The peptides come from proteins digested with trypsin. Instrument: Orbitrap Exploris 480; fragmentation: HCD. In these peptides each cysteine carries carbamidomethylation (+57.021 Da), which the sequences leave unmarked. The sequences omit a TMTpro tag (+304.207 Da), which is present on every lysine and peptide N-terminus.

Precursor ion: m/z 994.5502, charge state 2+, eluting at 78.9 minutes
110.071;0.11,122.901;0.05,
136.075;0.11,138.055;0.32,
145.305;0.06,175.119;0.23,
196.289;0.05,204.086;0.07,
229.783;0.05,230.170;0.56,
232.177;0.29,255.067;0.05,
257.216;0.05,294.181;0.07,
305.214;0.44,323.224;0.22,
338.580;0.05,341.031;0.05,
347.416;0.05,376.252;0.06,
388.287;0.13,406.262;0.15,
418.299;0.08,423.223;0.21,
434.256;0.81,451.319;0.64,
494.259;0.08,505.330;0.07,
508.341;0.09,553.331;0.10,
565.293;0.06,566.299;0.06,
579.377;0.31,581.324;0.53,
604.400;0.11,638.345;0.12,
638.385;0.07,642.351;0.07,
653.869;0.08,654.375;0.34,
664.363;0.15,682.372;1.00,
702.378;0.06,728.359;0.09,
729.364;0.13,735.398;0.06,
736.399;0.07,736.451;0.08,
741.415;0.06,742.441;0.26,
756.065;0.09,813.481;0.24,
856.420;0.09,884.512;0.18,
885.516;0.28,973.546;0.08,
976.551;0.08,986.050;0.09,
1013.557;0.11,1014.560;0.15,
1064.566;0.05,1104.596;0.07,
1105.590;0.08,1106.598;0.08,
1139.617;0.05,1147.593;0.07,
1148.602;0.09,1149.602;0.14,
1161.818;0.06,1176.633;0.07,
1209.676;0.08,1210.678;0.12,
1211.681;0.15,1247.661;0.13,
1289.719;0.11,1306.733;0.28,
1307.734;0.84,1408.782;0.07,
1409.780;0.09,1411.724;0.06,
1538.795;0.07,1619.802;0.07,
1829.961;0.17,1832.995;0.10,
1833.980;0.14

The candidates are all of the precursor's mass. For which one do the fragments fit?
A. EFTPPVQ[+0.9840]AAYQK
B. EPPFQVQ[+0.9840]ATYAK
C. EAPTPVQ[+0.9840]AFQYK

A = EFTPPVQ[+0.9840]AAYQK. Matching b and y ions: 13 for A, 2 for B and 3 for C.

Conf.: near certain, 99%
Peak labels: 451.319 -> y_1+, 579.377 -> y_2+, 742.441 -> y_3+, 813.481 -> y_4+, 884.512 -> y_5+, 1013.557 -> y_6+, 1209.676 -> y_8+, 1306.733 -> y_9+, 653.869 -> y_9++, 434.256 -> b_1+, 581.324 -> b_2+, 682.372 -> b_3+, 1104.596 -> b_7+, 664.363 -> b_3-H2O+, 406.262 -> a_1+, 553.331 -> a_2+, 654.375 -> a_3+, 294.181 -> int PPV, 423.223 -> int PPVQ[+0.9840], 494.259 -> int PPVQ[+0.9840]A, 565.293 -> int PPVQ[+0.9840]AA, 136.075 -> imm Y, 305.214 -> tag ion, 1105.590 -> b_7+ 13C, 1106.598 -> b_7+ 13C2, 1210.678 -> y_8+ 13C, 1211.681 -> y_8+ 13C2